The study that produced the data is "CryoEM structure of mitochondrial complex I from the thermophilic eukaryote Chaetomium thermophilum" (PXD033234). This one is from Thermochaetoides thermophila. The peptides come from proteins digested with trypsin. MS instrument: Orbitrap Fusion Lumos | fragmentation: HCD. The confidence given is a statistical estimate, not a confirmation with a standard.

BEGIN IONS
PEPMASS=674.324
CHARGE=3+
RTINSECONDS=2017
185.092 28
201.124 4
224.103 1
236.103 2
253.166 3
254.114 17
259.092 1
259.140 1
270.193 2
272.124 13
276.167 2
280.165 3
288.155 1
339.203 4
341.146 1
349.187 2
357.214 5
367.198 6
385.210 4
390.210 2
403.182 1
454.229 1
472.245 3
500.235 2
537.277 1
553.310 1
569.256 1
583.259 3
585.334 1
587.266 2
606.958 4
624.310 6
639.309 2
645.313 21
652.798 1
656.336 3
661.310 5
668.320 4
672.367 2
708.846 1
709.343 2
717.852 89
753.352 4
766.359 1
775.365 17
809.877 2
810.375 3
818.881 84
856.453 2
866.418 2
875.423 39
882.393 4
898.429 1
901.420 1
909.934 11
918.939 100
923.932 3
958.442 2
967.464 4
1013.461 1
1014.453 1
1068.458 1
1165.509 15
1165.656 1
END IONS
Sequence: SPSLSDIRPGEEESFNTR 0.99
Share of listed intensity explained: 93% | Bond coverage: 16 of 17 | Observed mass: 2019.950 Da | Order not shown by the fragments: G10-E11
Ions assigned: 185.092 = b2, 201.124 = int. SL, 254.114 = b3-H2O, 259.092 = int. EE, 259.140 = y2-NH3, 270.193 = int. IR, 272.124 = b3, 276.167 = y2, 288.155 = int. SLS, 357.214 = a4, 367.198 = b4-H2O, 385.210 = b4, 390.210 = y3, 403.182 = int. SLSD, 454.229 = b5-H2O, 472.245 = b5, 500.235 = int. PSLSD, 537.277 = y4, 569.256 = b6-H2O, 583.259 = y10 2+, 587.266 = b6, 624.310 = y5, 645.313 = y17 3+, 652.798 = y11-NH3 2+, 661.310 = y11 2+, 668.320 = p-H2O 3+, 708.846 = y12-H2O 2+, 709.343 = y12-NH3 2+, 717.852 = y12 2+, 753.352 = y6, 766.359 = y13-H2O 2+, 775.365 = y13 2+, 809.877 = y14-H2O 2+, 810.375 = y14-NH3 2+, 818.881 = y14 2+, 856.453 = b8, 866.418 = y15-H2O 2+, 875.423 = y15 2+, 882.393 = y7, 909.934 = y16-H2O 2+, 918.939 = y16 2+, 923.932 = b17 2+, 967.464 = y17 2+, 1068.458 = y9, 1165.509 = y10